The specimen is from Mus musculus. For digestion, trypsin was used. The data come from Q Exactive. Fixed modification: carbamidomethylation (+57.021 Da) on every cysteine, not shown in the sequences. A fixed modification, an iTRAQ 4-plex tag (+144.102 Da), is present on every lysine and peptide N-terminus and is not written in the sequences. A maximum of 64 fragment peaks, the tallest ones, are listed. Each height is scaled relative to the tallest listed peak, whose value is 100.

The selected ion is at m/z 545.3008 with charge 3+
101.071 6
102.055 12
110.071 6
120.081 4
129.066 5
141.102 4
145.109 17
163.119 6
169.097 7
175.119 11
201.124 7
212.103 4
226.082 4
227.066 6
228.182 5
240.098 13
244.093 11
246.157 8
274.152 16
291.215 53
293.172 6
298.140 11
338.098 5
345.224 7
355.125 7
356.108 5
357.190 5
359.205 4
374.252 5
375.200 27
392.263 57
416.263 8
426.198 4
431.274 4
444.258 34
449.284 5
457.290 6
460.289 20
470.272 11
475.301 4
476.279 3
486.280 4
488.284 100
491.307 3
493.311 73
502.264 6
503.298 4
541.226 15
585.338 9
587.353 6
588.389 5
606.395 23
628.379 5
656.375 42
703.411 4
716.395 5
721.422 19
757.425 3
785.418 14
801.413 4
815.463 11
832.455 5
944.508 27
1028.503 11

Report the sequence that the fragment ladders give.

The precursor appears at m/z 545.3008 with charge 3+; its neutral mass is 1632.881 Da.

y ions, from the C-terminus, starting at water plus a proton (19.018):
y1 291.215: +272.197 = K(+144.10)
y2 392.263: +101.048 = T
y3 493.311: +101.048 = T
y4 606.395: +113.084 = L/I
y5 721.422: +115.027 = D
From the last y ion to the intact peptide (MH+): 912.47 = a gap that this step does not resolve

Reading from the N-terminal end, the b series starts at a proton (1.007):
b1 274.152: +273.145 = E with the terminal +144.10
b2 375.200: +101.048 = T
b3 488.284: +113.084 = L/I
b4 585.338: +97.054 = P
b5 656.375: +71.037 = A
b6 785.418: +129.043 = E
b8 1028.503: +243.085 = a gap (could be D + Q, or E + N, or G + W, in either order)

Between the cleavages of b 785.418 and y 721.422, by the precursor mass: 128.06 = Q

ETLPAEQDLTTK is the matched peptide, and its calculated mass is 1632.881 Da. The ladders do not distinguish L from I.

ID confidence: confident
Peak labels:
| m/z | ion |
|---|---|
| 101.071 | Imm-Q |
| 102.055 | Imm-E |
| 141.102 | int(PA-28) |
| 145.109 | whole tag |
| 169.097 | int(PA) |
| 244.093 | int(QD) |
| 246.157 | a(1) |
| 274.152 | b(1) |
| 291.215 | y(1) |
| 298.140 | int(PAE) |
| 357.190 | b(2)-18 |
| 374.252 | y(2)-18 |
| 375.200 | b(2) |
| 392.263 | y(2) |
| 426.198 | int(PAEQ) |
| 460.289 | a(3) |
| 470.272 | b(3)-18 |
| 475.301 | y(3)-18 |
| 476.279 | y(3)-17 |
| 488.284 | b(3) |
| 493.311 | y(3) |
| 541.226 | int(PAEQD) |
| 585.338 | b(4) |
| 588.389 | y(4)-18 |
| 606.395 | y(4) |
| 628.379 | a(5) |
| 656.375 | b(5) |
| 703.411 | y(5)-18 |
| 721.422 | y(5) |
| 757.425 | a(6) |
| 785.418 | b(6) |
| 832.455 | y(6)-17 |
| 1028.503 | b(8) |